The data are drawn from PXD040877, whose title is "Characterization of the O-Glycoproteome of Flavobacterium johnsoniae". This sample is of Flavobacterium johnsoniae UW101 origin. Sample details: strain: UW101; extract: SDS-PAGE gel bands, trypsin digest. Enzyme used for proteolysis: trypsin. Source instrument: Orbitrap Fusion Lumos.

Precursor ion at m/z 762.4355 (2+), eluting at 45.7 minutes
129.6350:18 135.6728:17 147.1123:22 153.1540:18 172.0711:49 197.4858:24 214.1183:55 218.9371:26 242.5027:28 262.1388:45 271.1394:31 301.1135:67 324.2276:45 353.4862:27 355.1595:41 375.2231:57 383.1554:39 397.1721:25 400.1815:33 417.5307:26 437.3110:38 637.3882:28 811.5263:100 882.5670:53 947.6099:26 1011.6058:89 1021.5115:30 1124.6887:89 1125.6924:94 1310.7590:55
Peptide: VNGEIEAPILIIDK [99%]
Modifications: none | Molecular formula: C69H118N16O22 | Calculated mass: 1522.8607 Da | Bonds covered: 9 of 13 | Species: Flavobacterium johnsoniae | Neutral mass: 1522.856 Da
Fragment annotation: 811.5263 [y7] | 1125.6924 [y10 iso1] | 1011.6058 [y9] | 1124.6887 [y10] | 301.1135 [int NGE] | 375.2231 [y3] | 214.1183 [b2] | 1310.7590 [y12] | 882.5670 [y8] | 172.0711 [int NG] | 262.1388 [y2] | 324.2276 [int PIL] | 383.1554 [b4-NH3] | 437.3110 [int PILI] | 400.1815 [b4] | 271.1394 [b3] | 147.1123 [y1]